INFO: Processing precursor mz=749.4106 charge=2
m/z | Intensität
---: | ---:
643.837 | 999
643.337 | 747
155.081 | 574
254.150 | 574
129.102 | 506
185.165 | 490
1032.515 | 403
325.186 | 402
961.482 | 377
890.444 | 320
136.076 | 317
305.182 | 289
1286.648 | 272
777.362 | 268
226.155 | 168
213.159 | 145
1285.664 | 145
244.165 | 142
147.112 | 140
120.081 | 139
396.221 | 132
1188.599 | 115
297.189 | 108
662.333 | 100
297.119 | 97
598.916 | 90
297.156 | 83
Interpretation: VLPGVAALDEIDGTK, almost certain, 99%
Molecular formula: C66H112N16O23
Cleavages seen: 9 of 14
From protein: Phosphoglycerate kinase (PGK3, B8LCH6)
Position in protein: 392-406
Neutral mass: 1496.807 Da
Residues the ladder does not order: V1-L2, G4-V5, E10-D12, G13-T14
Identified fragments: 129.102 is y1-H2O | 147.112 is y1 | 155.081 is internal PG | 185.165 is a2 | 213.159 is b2 | 254.150 is internal PGV | 305.182 is y3 | 325.186 is internal PGVA | 396.221 is internal PGVAA | 643.337 is y13^2 | 643.837 is y13^2 M+1 | 662.333 is y6 | 777.362 is y7 | 890.444 is y8 | 961.482 is y9 | 1032.515 is y10 | 1188.599 is y12 | 1285.664 is y13

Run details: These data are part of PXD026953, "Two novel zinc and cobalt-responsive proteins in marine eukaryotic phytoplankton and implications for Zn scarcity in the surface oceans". Conditions of this sample: organism: Thalassiosira pseudonana; strain: CCMP1335; material: whole cells; treatment: zinc added (no cobalt); time: log phase; medium: EDTA-buffered trace metal seawater medium. The enzyme used for digestion was trypsin. Measured on Q Exactive.